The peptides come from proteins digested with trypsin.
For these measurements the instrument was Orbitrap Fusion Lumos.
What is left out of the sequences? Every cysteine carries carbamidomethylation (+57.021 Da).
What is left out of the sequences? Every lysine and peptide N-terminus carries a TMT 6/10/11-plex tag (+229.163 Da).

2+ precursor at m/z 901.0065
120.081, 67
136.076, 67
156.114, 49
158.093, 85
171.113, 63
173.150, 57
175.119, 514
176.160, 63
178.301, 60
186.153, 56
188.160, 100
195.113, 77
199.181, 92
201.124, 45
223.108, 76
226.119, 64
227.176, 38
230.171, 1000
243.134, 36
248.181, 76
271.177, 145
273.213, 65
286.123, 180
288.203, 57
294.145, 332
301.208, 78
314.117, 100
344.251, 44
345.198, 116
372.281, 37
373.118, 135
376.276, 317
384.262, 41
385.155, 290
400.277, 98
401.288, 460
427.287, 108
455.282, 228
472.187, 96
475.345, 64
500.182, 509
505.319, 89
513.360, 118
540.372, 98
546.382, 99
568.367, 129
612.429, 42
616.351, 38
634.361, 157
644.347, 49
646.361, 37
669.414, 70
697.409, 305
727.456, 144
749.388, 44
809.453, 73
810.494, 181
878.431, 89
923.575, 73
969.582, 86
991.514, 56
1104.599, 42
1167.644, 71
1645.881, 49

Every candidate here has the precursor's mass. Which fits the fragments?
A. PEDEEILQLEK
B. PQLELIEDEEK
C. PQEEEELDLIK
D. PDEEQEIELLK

B

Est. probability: 99%
Peak identities: intact tag at 230.171, y1 at 376.276, a2 at 427.287, b2 at 455.282, y2 at 505.319, a3 at 540.372, b3 at 568.367, y3-H2O at 616.351, y3 at 634.361, a4 at 669.414, b4 at 697.409, y4 at 749.388, b5 at 810.494, y5 at 878.431, b6 at 923.575, y6 at 991.514, y7 at 1104.599, b8 at 1167.644